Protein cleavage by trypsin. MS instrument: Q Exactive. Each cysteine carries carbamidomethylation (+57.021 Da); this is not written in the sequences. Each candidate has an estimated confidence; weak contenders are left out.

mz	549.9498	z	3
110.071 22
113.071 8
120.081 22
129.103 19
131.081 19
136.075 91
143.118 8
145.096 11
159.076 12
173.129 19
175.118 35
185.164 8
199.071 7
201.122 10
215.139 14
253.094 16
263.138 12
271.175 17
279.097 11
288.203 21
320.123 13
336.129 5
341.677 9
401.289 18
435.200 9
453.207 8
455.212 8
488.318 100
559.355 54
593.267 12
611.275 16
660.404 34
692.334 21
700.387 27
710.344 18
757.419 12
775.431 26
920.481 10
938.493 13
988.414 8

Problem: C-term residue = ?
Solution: Arginine, written R.

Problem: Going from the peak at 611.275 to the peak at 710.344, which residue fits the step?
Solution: The gap equals 99.069 and corresponds to valine (V), which has a residue mass of 99.068.

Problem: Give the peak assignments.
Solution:
175.12	y1+
288.20	y2+
401.29	y3+
488.32	y4+
559.36	y5+
660.40	y6+
775.43	y7+
938.49	y8+
159.08	b2+
611.28	b6+
710.34	b7+
271.18	y2-NH3+
757.42	y7-H2O+
920.48	y8-H2O+
593.27	b6-H2O+
692.33	b7-H2O+
131.08	a2+
173.13	int. TV-CO
201.12	int. TV
253.09	int. DH
263.14	int. VY
279.10	int. YD
453.21	int. TVDH
110.07	imm H
136.08	imm Y

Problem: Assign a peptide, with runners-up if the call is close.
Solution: GTVDHTVYDTASILR - very high, 99%